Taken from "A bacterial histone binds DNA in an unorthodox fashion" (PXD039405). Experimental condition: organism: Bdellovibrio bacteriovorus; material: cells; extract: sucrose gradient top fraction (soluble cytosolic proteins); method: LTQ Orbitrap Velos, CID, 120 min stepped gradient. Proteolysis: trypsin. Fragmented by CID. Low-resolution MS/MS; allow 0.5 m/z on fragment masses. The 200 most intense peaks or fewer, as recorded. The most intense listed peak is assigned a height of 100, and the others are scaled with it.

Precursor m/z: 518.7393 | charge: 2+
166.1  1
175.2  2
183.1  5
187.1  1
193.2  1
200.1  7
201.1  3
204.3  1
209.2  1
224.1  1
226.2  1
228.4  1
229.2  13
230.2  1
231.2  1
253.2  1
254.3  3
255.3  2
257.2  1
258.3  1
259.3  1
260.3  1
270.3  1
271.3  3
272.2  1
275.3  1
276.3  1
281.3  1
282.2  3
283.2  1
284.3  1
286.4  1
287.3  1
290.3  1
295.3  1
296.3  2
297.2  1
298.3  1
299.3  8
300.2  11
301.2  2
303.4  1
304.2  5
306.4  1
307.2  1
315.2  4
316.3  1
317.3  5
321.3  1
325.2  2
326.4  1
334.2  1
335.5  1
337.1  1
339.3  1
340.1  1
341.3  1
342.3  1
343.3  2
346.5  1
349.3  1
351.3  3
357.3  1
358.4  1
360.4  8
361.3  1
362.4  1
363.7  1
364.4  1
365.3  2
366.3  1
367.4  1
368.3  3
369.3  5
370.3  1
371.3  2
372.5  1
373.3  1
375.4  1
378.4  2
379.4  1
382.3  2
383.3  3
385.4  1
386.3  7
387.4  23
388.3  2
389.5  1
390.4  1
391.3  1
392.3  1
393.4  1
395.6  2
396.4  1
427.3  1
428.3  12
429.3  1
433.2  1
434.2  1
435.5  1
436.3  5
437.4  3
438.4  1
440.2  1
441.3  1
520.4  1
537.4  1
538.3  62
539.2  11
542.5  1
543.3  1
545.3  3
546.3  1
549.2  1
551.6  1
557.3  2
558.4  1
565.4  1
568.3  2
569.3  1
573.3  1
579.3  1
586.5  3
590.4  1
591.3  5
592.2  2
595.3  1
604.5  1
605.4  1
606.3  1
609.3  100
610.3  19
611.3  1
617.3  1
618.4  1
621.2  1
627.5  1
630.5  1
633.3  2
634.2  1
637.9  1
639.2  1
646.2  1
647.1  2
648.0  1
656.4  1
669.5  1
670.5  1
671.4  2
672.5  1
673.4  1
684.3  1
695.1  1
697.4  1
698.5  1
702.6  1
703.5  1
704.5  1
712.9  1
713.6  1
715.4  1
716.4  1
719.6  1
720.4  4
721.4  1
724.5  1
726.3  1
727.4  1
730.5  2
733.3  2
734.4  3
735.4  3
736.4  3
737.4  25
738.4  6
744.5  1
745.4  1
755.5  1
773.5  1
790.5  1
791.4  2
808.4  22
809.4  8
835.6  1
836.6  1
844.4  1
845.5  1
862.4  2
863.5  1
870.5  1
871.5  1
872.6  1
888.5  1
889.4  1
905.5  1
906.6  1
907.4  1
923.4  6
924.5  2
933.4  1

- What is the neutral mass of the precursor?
  Neutral mass: 1035.464 Da; formula: (m/z − 1.00728) × 2.

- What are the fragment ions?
  - y1, 175.2
- y2, 304.2
- y4, 538.3
- y5, 609.3
- y6, 737.4
- y6++, 369.3
- y7, 808.4
- y8, 923.4
- b2, 229.2
- b3, 300.2
- b4, 428.3
- b6, 586.5
- b7, 733.3
- y5-H2O, 591.3
- y6-NH3, 720.4
- y7-NH3, 791.4
- b3-H2O, 282.2
- b4 iso1, 429.3
- y4 iso1, 539.2
- y5-H2O iso1, 592.2
- y5 iso1, 610.3
- y6-NH3 iso1, 721.4
- y6 iso1, 738.4
- y7 iso1, 809.4
- y8 iso1, 924.5

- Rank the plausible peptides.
  LDAQASM(ox)ER [almost certain]

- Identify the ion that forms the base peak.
  m/z: 609.3 | Ion: y5 | Description: the last 5 residues (ASMER), charge 1+

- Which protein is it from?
  Glycerol-3-phosphate dehydrogenase (glpD, Q6MR87, Bdellovibrio bacteriovorus), residues 141 to 149.

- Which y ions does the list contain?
  y1, y2, y4, y5, y6, y7 and y8.

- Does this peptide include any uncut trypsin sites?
  No missed sites.